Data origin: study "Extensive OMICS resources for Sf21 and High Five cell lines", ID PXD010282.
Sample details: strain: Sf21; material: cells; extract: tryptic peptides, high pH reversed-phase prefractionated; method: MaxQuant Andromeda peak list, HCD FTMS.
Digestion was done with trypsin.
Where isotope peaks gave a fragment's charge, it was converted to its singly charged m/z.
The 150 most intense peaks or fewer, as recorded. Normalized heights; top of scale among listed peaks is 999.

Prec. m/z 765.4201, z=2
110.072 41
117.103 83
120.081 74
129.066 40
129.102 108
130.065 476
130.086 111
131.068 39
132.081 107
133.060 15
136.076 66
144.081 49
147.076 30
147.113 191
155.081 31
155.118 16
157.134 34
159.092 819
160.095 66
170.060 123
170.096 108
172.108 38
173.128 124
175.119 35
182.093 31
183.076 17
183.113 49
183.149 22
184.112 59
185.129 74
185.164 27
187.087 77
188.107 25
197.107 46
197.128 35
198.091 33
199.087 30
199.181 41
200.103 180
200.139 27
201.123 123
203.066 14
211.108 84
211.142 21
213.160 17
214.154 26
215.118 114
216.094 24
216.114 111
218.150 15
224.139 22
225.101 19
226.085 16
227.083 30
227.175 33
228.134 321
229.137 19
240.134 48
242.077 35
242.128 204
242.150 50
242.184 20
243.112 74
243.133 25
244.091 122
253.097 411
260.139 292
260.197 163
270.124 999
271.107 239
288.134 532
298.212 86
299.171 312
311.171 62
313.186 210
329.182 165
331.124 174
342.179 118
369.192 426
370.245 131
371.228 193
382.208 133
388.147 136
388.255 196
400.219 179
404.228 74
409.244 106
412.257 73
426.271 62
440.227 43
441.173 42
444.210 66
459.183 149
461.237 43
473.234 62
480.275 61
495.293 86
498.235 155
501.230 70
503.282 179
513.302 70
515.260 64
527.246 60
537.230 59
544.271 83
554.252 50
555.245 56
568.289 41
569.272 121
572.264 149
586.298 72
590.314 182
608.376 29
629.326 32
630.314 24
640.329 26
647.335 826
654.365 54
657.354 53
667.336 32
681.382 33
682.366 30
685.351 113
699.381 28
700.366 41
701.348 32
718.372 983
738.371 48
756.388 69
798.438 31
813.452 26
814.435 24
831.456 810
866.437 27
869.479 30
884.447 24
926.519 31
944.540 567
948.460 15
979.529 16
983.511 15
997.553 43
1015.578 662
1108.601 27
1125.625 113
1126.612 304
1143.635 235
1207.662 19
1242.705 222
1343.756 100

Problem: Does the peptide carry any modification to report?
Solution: None.

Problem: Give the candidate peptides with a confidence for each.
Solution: WTVQALLAGSDQIK
Chance of being right: 0.99

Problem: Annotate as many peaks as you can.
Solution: 270.124 = b2-H2O, 718.372 = y7, 647.335 = y6, 159.092 = immonium W, 831.456 = y8, 1015.578 = y10, 944.540 = y9, 288.134 = b2, 369.192 = b3-H2O, 228.134 = VQ internal, 299.171 = VQA internal, 1126.612 = y11-NH3, 260.139 = a2, 1143.635 = y11, 1242.705 = y12, 313.186 = QAL internal, 388.255 = y3, 371.228 = y3-NH3, 147.113 = y1, 590.314 = y5, 200.103 = QA internal, 503.282 = y4, 400.219 = TVQA internal, 331.124 = SDQ internal, 329.182 = TVQ internal, 260.197 = y2, 498.235 = b4-NH3, 388.147 = GSDQ internal, 370.245 = y3-H2O, 173.128 = TV-CO internal, 201.123 = TV internal, 244.091 = DQ internal, 569.272 = b5-NH3, 1125.625 = y11-H2O, 130.086 = y1-NH3, 129.102 = y1-H2O, 1343.756 = y13, 298.212 = ALL internal, 185.129 = AL internal, 412.257 = VQAL internal, 586.298 = b5, 160.095 = immonium W iso1, 444.210 = SDQI internal, 515.260 = b4, 311.171 = TVQ-H2O internal, 426.271 = QALL internal, 242.150 = QI internal, 183.113 = TV-H2O internal, 700.366 = y7-H2O, 199.181 = LL-CO internal, 568.289 = b5-H2O, 129.066 = AG internal, 172.108 = QA-CO internal, 157.134 = AL-CO internal, 227.175 = LL internal, 629.326 = y6-H2O, 701.348 = y7-NH3, 699.381 = b6, 200.139 = VQ-CO internal, 214.154 = QI-CO internal, 813.452 = y8-H2O, 814.435 = y8-NH3, 630.314 = y6-NH3, 242.184 = y2-H2O, 229.137 = VQ internal iso1, 203.066 = SD internal

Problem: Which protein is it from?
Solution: Eukaryotic translation initiation factor 3 subunit D (LOC118264749, A0A2H1VFC7, Spodoptera frugiperda), residues 432 to 445 (not unique: other genes encoding it, 1).